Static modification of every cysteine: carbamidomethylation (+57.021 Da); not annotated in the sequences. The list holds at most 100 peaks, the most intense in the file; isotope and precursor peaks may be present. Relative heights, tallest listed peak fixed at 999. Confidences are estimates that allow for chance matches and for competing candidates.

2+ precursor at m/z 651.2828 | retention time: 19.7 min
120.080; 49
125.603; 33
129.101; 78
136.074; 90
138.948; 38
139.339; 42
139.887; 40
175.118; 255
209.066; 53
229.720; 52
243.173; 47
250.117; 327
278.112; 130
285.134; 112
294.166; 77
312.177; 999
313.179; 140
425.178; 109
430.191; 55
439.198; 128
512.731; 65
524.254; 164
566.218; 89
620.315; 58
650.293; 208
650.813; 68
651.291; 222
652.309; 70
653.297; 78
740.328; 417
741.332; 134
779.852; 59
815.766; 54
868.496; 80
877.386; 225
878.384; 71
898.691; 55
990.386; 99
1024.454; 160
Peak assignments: 120.08: immonium F; 136.07: immonium Y; 175.12: y1; 250.12: a2; 278.11: b2; 285.13: internal-FH; 294.17: y2-H2O; 312.18: y2; 313.18: y2 isotope; 425.18: b3; 430.19: y7-H2O^2; 439.20: y7^2; 512.73: y8^2; 524.25: y4; 653.30: y5; 740.33: y6; 741.33: y6 isotope; 877.39: y7; 878.38: y7 isotope; 990.39: b8; 1024.45: y8
First choice: NYFHSEPDHR (firm, 99%)
Elemental formula: C57H76N18O18
Theoretical neutral mass: 1300.5585 Da
Error: -5.7 ppm
Share of listed intensity explained: 74%
Source protein: Valine--tRNA ligase (valS, A5FHM0)
Location: 24-33
Taxon: Flavobacterium johnsoniae
Neutral mass: 1300.551 Da
Specificity: one end was not made by the enzyme

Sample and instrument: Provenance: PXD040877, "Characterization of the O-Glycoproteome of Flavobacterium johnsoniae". Sample from Flavobacterium johnsoniae UW101. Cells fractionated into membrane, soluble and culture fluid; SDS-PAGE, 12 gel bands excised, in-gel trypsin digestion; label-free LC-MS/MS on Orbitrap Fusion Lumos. Sample conditions: strain: UW101; material: soluble fraction; extract: SDS-PAGE gel bands, trypsin digest. For digestion, trypsin was used. Instrument of acquisition: Orbitrap Fusion Lumos.